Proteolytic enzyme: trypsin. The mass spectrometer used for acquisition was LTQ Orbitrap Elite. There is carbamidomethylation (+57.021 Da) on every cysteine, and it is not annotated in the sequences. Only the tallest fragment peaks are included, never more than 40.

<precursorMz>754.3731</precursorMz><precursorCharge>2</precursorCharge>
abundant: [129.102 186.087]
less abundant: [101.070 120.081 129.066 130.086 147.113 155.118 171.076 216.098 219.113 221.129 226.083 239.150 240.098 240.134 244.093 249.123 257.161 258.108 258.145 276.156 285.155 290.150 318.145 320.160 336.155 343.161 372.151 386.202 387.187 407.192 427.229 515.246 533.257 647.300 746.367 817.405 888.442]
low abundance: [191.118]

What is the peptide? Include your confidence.
  GAGVSTFAAVNEQEK, near certain

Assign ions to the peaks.
a2 (101.070), imm(F) (120.081), b2 (129.066), y1-18 (129.102), y1-17 (130.086), y1 (147.113), b3 (186.087), int(FA-28) (191.118), int(NE-28) (216.098), int(FA) (219.113), int(TF-28) (221.129), int(NE-18) (226.083), int(EQ-18) (240.098), int(NE) (244.093), int(TF) (249.123), a4 (257.161), int(EQ) (258.108), y2-18 (258.145), y2 (276.156), b4 (285.155), int(FAA) (290.150), int(STF-18) (318.145), int(TFA) (320.160), int(STF) (336.155), int(VNE) (343.161), int(NEQ) (372.151), y3-18 (386.202), y3-17 (387.187), int(STFA) (407.192), y4-18 (515.246), y4 (533.257), y5 (647.300), y6 (746.367), y7 (817.405), y8 (888.442)